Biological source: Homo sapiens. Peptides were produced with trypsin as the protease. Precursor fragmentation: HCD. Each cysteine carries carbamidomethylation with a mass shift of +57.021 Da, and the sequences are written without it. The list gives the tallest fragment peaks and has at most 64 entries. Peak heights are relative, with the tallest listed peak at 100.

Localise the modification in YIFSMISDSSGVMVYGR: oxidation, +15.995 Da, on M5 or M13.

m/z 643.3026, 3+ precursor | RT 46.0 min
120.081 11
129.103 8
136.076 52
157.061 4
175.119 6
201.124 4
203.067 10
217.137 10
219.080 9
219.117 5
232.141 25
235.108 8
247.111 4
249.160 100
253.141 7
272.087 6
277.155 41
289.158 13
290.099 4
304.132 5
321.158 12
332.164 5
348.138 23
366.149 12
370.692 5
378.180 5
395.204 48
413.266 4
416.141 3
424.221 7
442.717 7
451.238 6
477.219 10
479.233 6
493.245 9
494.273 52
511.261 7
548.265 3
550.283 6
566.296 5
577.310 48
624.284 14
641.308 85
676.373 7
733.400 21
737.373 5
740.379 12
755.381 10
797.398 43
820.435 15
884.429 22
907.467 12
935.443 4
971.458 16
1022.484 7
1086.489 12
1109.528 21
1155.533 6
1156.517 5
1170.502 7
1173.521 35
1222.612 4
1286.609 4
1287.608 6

M13 carries the modification: YIFSMISDSSGVM(+15.99)VYGR. Judged by y(5) at 641.308, y(7) at 797.398 and y(11) at 1173.521, the fit is to M13 and not to M5.

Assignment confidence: secure
Identified fragments:
Imm-F	120.081
Imm-Y	136.076
y(1)	175.119
int IS	201.124
int SD	203.067
int SM	219.080
int VM(+15.99)-CO	219.117
y(2)	232.141
int FS	235.108
int VM(+15.99)	247.111
a(2)	249.160
int SDS-H2O	272.087
b(2)	277.155
y(5)-CH4SO(2+)	289.158
int SDS	290.099
int GVM(+15.99)	304.132
y(5)(2+)	321.158
int SMI	332.164
int FSM-H2O	348.138
int FSM	366.149
y(6)(2+)	370.692
y(3)-NH3	378.180
y(3)	395.204
b(3)	424.221
y(8)(2+)	442.717
int IFSM	479.233
b(4)-H2O	493.245
y(4)	494.273
y(5)-CH4SO	577.310
b(5)-H2O	624.284
y(5)	641.308
y(7)-CH4SO	733.400
b(6)-H2O	737.373
y(6)	740.379
b(6)	755.381
y(7)	797.398
y(8)-CH4SO	820.435
y(8)	884.429
y(9)-CH4SO	907.467
y(9)	971.458
y(10)-CH4SO	1022.484
y(10)	1086.489
y(11)-CH4SO	1109.528
y(11)	1173.521
y(12)-CH4SO	1222.612
y(12)	1286.609